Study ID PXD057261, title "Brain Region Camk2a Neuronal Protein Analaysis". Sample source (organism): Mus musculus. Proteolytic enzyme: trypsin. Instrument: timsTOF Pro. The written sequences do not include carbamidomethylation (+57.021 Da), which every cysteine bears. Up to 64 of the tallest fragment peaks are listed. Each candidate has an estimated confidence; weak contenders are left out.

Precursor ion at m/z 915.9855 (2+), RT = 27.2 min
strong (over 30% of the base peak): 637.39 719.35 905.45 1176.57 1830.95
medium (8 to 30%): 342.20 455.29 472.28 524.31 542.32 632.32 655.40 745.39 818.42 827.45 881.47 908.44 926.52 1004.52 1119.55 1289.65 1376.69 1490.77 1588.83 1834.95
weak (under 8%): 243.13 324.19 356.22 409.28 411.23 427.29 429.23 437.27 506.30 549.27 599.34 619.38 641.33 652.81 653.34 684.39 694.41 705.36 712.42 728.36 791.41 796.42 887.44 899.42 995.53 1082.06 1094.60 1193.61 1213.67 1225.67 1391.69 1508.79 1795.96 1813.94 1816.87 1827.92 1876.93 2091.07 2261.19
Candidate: ELVISIGDVSVSCPSLR (confident)
Mods: only the fixed ones; Elemental formula: C78H135N21O27S; Theoretical neutral mass: 1829.9557 Da; Precursor error: +0.4 ppm; Share of listed intensity explained: 59%; Bonds covered: 12 of 16; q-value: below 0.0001; Residues the ladder does not order: E1-L2, P14-R17
Annotation:
mz,ion
243.13,b2
324.19,b3-H2O
342.20,b3
427.29,a4
437.27,b4-H2O
455.29,b4
472.28,y4
524.31,b5-H2O
542.32,b5
632.32,y5
637.39,b6-H2O
655.40,b6
694.41,b7-H2O
712.42,b7
719.35,y6
745.39,y14^2
818.42,y7
827.45,b8
887.44,y8-H2O
905.45,y8
926.52,b9
995.53,b10-H2O
1004.52,y9
1094.60,b11-H2O
1119.55,y10
1176.57,y11
1289.65,y12
1376.69,y13
1588.83,y15